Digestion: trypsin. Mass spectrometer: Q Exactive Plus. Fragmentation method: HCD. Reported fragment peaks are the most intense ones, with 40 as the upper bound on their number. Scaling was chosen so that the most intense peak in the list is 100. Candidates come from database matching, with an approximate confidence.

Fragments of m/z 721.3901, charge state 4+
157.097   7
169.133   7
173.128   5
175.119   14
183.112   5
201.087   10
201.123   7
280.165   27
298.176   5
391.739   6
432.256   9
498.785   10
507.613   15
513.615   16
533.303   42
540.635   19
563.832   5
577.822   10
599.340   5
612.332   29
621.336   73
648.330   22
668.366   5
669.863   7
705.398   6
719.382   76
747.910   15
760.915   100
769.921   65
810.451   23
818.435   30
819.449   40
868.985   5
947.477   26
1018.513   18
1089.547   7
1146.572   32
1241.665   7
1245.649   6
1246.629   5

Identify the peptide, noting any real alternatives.
(tmt)-IARPDVDSASPVTVVGAAEVADTGTVR
P(correct): 99%

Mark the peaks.
760.915 is b13-H2O 2+; 621.336 is b10 2+; 769.921 is b13 2+; 533.303 is y5; 819.449 is b14 2+; 1146.572 is y12; 818.435 is y8; 612.332 is b10-H2O 2+; 280.165 is int PVT-H2O; 947.477 is y9; 810.451 is b14-H2O 2+; 648.330 is y6; 1018.513 is y10; 175.119 is y1; 201.087 is int AE; 577.822 is b9 2+; 498.785 is b7 2+; 432.256 is y4; 1241.665 is b10; 669.863 is b11 2+; 201.123 is int VT; 1089.547 is y11; 157.097 is int VG; 1245.649 is y13; 391.739 is b5 2+; 173.128 is int VT-CO; 868.985 is b15 2+; 183.112 is int VT-H2O; 298.176 is int PVT

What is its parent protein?
TonB-dependent receptor (D0Y83_06860, A0A5P6NAG9), residues 98 to 124.

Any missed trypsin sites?
Zero missed sites.

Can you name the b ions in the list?
b5, b7, b9, b10, b11, b13, b14 and b15.